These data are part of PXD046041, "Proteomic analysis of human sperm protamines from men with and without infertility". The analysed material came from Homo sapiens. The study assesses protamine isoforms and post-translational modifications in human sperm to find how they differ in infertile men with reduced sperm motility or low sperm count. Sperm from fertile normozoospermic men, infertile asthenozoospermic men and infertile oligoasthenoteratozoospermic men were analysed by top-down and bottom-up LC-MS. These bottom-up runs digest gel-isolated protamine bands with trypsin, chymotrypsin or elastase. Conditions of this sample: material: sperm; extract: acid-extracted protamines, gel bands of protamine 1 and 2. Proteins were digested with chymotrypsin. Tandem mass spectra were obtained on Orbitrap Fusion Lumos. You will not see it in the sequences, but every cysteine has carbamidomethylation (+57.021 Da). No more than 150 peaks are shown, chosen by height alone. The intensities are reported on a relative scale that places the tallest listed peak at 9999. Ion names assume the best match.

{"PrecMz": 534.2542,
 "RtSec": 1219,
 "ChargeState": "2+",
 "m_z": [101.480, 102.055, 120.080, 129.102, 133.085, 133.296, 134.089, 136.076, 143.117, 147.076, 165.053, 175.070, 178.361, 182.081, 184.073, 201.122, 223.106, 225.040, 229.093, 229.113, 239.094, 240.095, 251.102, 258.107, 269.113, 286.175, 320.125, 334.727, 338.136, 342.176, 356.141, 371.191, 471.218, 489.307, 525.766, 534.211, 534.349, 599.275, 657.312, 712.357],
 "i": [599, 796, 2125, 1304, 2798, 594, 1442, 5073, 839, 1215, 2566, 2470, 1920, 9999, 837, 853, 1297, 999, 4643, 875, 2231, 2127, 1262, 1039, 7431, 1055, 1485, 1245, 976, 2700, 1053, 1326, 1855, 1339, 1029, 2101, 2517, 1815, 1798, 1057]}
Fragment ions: 102.055 immonium E | 136.076 immonium Y | 147.076 SS-CO internal | 175.070 SS internal | 182.081 y(1) | 201.122 IS internal | 229.093 b(2) | 240.095 EQ-H2O internal | 251.102 y(2)-H2O | 258.107 EQ internal | 269.113 y(2) | 338.136 y(3)-H2O | 342.176 b(3) | 356.141 y(3) | 371.191 IEQ internal | 471.218 b(4) | 599.275 b(5) | 712.357 b(6)
Ranking:
  NNIEQISSY, 0.99
Modifications: none | Formula: C45H70N12O18 | Monoisotopic mass: 1066.4931 Da | Precursor mass error: +0.7 ppm | Share of listed intensity explained: 59% | Bonds covered: 7 of 8 | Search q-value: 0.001 | Protein: Keratin, type I cytoskeletal 10 (KRT10, P13645) | Residues: 353-361 | Taxon: Homo sapiens | Cleavage: one end was not made by the enzyme | Order not shown by the fragments: none